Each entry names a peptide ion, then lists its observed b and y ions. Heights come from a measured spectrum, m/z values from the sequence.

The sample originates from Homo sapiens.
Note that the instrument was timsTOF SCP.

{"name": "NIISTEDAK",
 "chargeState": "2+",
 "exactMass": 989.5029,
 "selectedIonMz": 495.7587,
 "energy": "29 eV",
 "productMz": [333.18,341.22,563.27,650.30,763.38],
 "ab": [54.8,63.7,68.5,100.0,68.5],
 "label": ["y3","b3","y5","y6","y7"]}

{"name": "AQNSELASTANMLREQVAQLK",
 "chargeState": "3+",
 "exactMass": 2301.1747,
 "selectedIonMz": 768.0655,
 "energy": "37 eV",
 "productMz": [314.15,401.18,459.29,530.22,608.35,643.30,665.37,686.42,700.89,714.34,751.41,794.93,830.45,886.99,902.42,951.51,995.03,1052.05,1078.54,1084.65,1116.08],
 "ab": [28.0,54.6,98.8,55.9,50.9,6.8,80.1,40.4,60.3,46.6,63.3,34.2,86.3,100.0,60.9,70.8,29.2,68.9,21.7,51.6,47.2],
 "label": ["b3","b4","y4","b5","y10++","b6","y11++","y6","y12++","b7","y13++","y14++","y15++","y16++","b9","y17++","y18++","y19++","b20++","y9","y20++"]}

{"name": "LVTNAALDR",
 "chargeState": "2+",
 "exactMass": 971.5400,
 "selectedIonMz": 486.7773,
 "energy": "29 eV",
 "productMz": [403.23,499.29,545.30,659.35,760.39,859.46],
 "ab": [100.0,56.2,38.7,40.9,52.5,48.9],
 "label": ["y3","b5","y5","y6","y7","y8"]}

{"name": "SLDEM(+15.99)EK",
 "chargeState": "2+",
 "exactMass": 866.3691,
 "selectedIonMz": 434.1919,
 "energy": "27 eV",
 "productMz": [201.12,276.16,423.19,445.19,552.23,667.26,780.34],
 "ab": [32.8,16.9,22.1,5.7,30.5,100.0,18.8],
 "label": ["b2","y2","y3","b4","y4","y5","y6"]}

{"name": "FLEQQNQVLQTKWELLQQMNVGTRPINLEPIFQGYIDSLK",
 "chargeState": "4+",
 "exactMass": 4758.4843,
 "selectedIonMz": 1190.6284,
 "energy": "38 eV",
 "productMz": [347.23,462.25,462.26,640.85,705.37,738.40,761.91,795.42,822.43,924.00,1000.04,1002.05,1070.55,1081.09,1128.09,1280.69,1317.19],
 "ab": [72.0,84.0,32.0,100.0,83.2,46.4,62.4,71.2,61.6,43.2,64.8,63.2,61.6,29.6,76.0,62.4,56.0],
 "label": ["y3","y8++","y4","y11++","y12++","y6","y13++","y7","b13++","y16++","b16++","y17++","y9","y19++","b18++","y11","y23++"]}

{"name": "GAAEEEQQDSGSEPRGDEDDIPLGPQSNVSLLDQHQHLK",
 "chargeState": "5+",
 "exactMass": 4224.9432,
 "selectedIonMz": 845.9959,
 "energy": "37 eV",
 "productMz": [331.69,395.72,397.26,458.19,566.32,587.23,659.37,662.37,715.29,716.39,759.90,786.33,790.43,814.84,823.93,843.35,872.36,872.46,900.97,905.46,957.51,958.37,994.39,1006.04,1051.90,1102.43,1108.45,1156.97,1189.46,1218.66,1318.50],
 "ab": [54.8,50.7,58.9,54.8,100.0,54.1,92.5,24.0,41.1,80.1,82.9,54.8,47.9,89.1,65.8,37.7,63.0,60.3,56.2,49.3,66.5,78.8,54.8,63.7,63.0,6.2,73.3,96.6,25.3,31.5,38.4],
 "label": ["y5++","y6++","y3","b5","y9++","b6","y11++","y5","b7","y12++","y13++","b15++","y6","b16++","y14++","b8","b17++","y15++","y16++","y7","y17++","b9","b19++","y18++","b20++","b11","b21++","b22++","b12","y10","b13"]}